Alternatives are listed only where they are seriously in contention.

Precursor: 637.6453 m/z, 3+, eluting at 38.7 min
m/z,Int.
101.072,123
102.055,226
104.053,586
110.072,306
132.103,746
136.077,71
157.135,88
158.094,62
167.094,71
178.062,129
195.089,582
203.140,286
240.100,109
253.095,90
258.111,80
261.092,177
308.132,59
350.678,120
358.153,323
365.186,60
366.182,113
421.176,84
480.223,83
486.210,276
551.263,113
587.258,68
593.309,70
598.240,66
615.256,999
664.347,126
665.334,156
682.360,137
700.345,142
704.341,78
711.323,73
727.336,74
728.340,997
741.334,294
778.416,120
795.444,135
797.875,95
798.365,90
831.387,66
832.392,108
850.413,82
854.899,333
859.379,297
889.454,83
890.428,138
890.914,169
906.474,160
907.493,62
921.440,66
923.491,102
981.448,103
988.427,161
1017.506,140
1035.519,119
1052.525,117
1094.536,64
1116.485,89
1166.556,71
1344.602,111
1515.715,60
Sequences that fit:
#1 GHYQEIMEQLDHLNAL (confidence 0.99)
Modifications: none
Formula: C83H127N23O27S
Precursor mass error: +7.7 ppm
Matched intensity: 82%
Bonds covered: 14 of 15
Source protein: Metallo-beta-lactamase family protein (SAMN02745219_00658, A0A1M6CFG6)
Protein positions: 496-511
Cleavage: one end was not made by the enzyme
Residues the ladder does not order: G1-H2
Labelled peaks: 101.07 (imm Q), 102.06 (imm E), 104.05 (imm M), 110.07 (imm H), 132.10 (y(1)), 136.08 (imm Y), 167.09 (a(2)), 195.09 (b(2)), 203.14 (y(2)), 240.10 (int. QE-H2O), 253.10 (int. DH), 258.11 (int. QE), 261.09 (int. ME), 308.13 (b(5)^2), 358.15 (b(3)), 366.18 (int. LDH), 421.18 (int. YQE), 480.22 (int. DHLN), 486.21 (b(4)), 587.26 (a(5)), 615.26 (b(5)), 664.35 (y(6)-H2O), 665.33 (y(6)-NH3), 682.36 (y(6)), 700.35 (a(6)), 711.32 (b(6)-NH3), 728.34 (b(6)), 741.33 (b(12)^2), 778.42 (y(7)-NH3), 795.44 (y(7)), 797.88 (b(13)^2), 831.39 (a(7)), 850.41 (y(14)-NH3^2), 854.90 (b(14)^2), 859.38 (b(7)), 906.47 (y(8)-NH3), 923.49 (y(8)), 988.43 (b(8)), 1035.52 (y(9)-NH3), 1116.49 (b(9)), 1166.56 (y(10)-NH3), 1344.60 (b(11))

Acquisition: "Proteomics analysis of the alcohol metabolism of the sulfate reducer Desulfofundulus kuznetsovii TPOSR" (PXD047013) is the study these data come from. Sample organism: Desulfofundulus sp. TPOSR. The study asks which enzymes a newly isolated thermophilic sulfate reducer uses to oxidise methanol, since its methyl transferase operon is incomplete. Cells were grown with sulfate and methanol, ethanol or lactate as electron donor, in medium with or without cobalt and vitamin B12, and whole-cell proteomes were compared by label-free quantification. Sample conditions: strain: TPOSR (DSM 110707); genome: GCF_011393055.1; material: cells; treatment: methanol (20 mM) as electron donor; time: mid-exponential phase. The protease used was trypsin. MS/MS on Orbitrap Exploris 480, fragmentation by HCD.